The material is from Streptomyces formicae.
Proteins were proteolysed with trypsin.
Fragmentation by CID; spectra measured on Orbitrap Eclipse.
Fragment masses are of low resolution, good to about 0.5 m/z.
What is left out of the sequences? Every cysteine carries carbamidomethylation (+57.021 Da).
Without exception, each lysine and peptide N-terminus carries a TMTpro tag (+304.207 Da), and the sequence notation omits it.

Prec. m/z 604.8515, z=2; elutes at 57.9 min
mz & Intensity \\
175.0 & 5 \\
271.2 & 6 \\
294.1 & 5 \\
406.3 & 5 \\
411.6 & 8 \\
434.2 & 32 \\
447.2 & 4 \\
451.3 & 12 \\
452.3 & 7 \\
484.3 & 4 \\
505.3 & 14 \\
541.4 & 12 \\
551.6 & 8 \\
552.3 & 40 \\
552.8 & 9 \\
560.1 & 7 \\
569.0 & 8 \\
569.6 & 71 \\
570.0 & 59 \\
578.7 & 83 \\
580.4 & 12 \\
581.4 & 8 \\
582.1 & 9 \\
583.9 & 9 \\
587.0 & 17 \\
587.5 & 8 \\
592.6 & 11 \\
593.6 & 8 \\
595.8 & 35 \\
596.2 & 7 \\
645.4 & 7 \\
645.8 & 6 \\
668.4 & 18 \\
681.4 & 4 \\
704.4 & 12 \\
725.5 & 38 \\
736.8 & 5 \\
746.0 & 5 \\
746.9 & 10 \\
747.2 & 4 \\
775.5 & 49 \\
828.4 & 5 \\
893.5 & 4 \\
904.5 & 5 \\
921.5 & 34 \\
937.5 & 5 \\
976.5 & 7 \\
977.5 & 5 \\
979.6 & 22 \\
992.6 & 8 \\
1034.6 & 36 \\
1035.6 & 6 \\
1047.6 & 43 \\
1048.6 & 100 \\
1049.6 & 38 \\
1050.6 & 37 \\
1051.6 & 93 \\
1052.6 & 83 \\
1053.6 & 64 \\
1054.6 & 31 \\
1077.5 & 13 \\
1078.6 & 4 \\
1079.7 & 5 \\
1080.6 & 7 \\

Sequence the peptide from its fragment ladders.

Precursor neutral mass is 1207.688 Da (m/z 604.8515, charge state 2+).

The y ladder begins at 19.018 (water plus a proton) and is read from the C-terminus:
y1 175.0: +156.0 = R
y? 484.3: +309.3 = an unread stretch
y? 541.4: +57.1 = G
y? 704.4: +163.0 = Y
y? 775.5: +71.1 = A
From the last y ion to the whole peptide (MH+): 433.2 = E with the terminal +304.21

In the b series, reading runs from the N-terminus and begins at a proton (1.007):
b1 434.2: +433.2 = E with the terminal +304.21
b2 505.3: +71.1 = A
b3 668.4: +163.1 = Y
b4 725.5: +57.1 = G
b6 921.5: +196.0 = a gap that could be P + V
b7 1034.6: +113.1 = L/I
Step from the last b ion to MH+ less water: 156.1 = R

The steps fix EAYG<gap 196.0>LR, where a mass stands for residues that they leave open. Each L may be isoleucine.

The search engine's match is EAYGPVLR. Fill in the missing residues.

196.0: PV, 196.121 by calculation
Calculated mass 1207.689 Da; observed 1207.688 Da.

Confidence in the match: 99%
What each peak is: 175.0 = y1; 406.3 = a1; 434.2 = b1; 484.3 = y4; 505.3 = b2; 541.4 = y5; 595.8 = p-H2O++; 668.4 = b3; 704.4 = y6; 725.5 = b4; 775.5 = y7; 893.5 = a6; 904.5 = b6-NH3; 921.5 = b6; 1034.6 = b7; 1035.6 = b7 isotope